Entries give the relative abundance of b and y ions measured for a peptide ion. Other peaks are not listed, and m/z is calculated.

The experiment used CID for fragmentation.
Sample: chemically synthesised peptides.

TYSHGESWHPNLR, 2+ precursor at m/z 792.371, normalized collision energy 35
mz:499.299 ab:100 (y4)
mz:1085.443 ab:59 (b9)
mz:660.316 ab:53 (y11++)
mz:1095.533 ab:48 (y9)
mz:616.800 ab:46 (y10++)
mz:636.358 ab:39 (y5)
mz:909.469 ab:38 (y7)
mz:1038.512 ab:21 (y8)
mz:675.273 ab:17 (b6)
mz:822.437 ab:15 (y6)
mz:948.385 ab:15 (b8)
mz:762.305 ab:12 (b7)
mz:1409.623 ab:7 (b12)
mz:546.231 ab:6 (b5)
mz:741.847 ab:6 (y12++)
mz:489.209 ab:5 (b4)
mz:1319.624 ab:5 (y11)
mz:548.270 ab:4 (y9++)
mz:1232.592 ab:4 (y10)
mz:288.203 ab:2 (y2)
mz:402.246 ab:2 (y3)
mz:648.773 ab:2 (b11++)
mz:1296.539 ab:2 (b11)
mz:455.238 ab:1 (y7++)
mz:705.315 ab:1 (b12++)

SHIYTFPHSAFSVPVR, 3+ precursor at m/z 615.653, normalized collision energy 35
mz:810.930 ab:100 (y14++)
mz:754.388 ab:67 (y13++)
mz:225.098 ab:29 (b2)
mz:338.182 ab:22 (b3)
mz:492.240 ab:20 (b8++)
mz:862.478 ab:20 (y8)
mz:548.799 ab:16 (y10++)
mz:704.409 ab:15 (y6)
mz:775.446 ab:11 (y7)
mz:557.341 ab:10 (y5)
mz:371.240 ab:9 (y3)
mz:501.246 ab:9 (b4)
mz:535.756 ab:9 (b9++)
mz:571.275 ab:9 (b10++)
mz:672.857 ab:9 (y12++)
mz:1096.590 ab:7 (y10)
mz:500.272 ab:6 (y9++)
mz:644.809 ab:6 (b11++)
mz:470.309 ab:5 (y4)
mz:602.293 ab:4 (b5)
mz:622.333 ab:4 (y11++)
mz:846.414 ab:4 (b7)
mz:688.325 ab:3 (b12++)
mz:737.859 ab:3 (b13++)
mz:749.362 ab:3 (b6)
mz:786.386 ab:2 (b14++)
mz:999.537 ab:2 (y9)
mz:274.187 ab:1 (y2)

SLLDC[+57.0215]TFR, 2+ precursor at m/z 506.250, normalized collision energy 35
mz:811.377 ab:100 (y6)
mz:406.192 ab:57 (y6++)
mz:698.293 ab:56 (y5)
mz:201.123 ab:33 (b2)
mz:583.266 ab:16 (y4)
mz:314.207 ab:13 (b3)
mz:429.234 ab:8 (b4)
mz:423.235 ab:6 (y3)
mz:322.187 ab:5 (y2)
mz:462.734 ab:3 (y7++)
mz:589.265 ab:3 (b5)
mz:175.119 ab:2 (y1)
mz:690.313 ab:2 (b6)
mz:837.381 ab:2 (b7)

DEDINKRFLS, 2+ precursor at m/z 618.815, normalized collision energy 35
mz:561.301 ab:100 (y9++)
mz:496.780 ab:67 (y8++)
mz:764.441 ab:65 (y6)
mz:439.266 ab:55 (y7++)
mz:360.104 ab:49 (b3)
mz:522.303 ab:34 (y4)
mz:566.293 ab:27 (b9++)
mz:650.398 ab:26 (y5)
mz:245.077 ab:20 (b2)
mz:877.525 ab:15 (y7)
mz:509.751 ab:13 (b8++)
mz:992.552 ab:13 (y8)
mz:871.427 ab:11 (b7)
mz:382.724 ab:9 (y6++)
mz:587.231 ab:8 (b5)
mz:436.217 ab:7 (b7++)
mz:473.188 ab:6 (b4)
mz:1018.495 ab:4 (b8)
mz:219.134 ab:2 (y2)
mz:325.703 ab:2 (y5++)
mz:366.202 ab:2 (y3)
mz:715.326 ab:2 (b6)

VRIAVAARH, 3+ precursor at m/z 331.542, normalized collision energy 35
mz:454.252 ab:100 (y4)
mz:440.298 ab:88 (b4)
mz:227.630 ab:68 (y4++)
mz:383.215 ab:60 (y3)
mz:419.275 ab:54 (b8++)
mz:539.366 ab:44 (b5)
mz:256.177 ab:42 (b2)
mz:156.077 ab:18 (y1)
mz:277.164 ab:15 (y5++)
mz:369.261 ab:13 (b3)
mz:312.178 ab:12 (y2)
mz:220.653 ab:10 (b4++)
mz:270.187 ab:8 (b5++)
mz:553.320 ab:8 (y5)
mz:192.111 ab:7 (y3++)
mz:305.705 ab:6 (b6++)
mz:447.275 ab:6 (y8++)
mz:610.404 ab:5 (b6)
mz:185.134 ab:3 (b3++)
mz:156.593 ab:2 (y2++)
mz:341.224 ab:2 (b7++)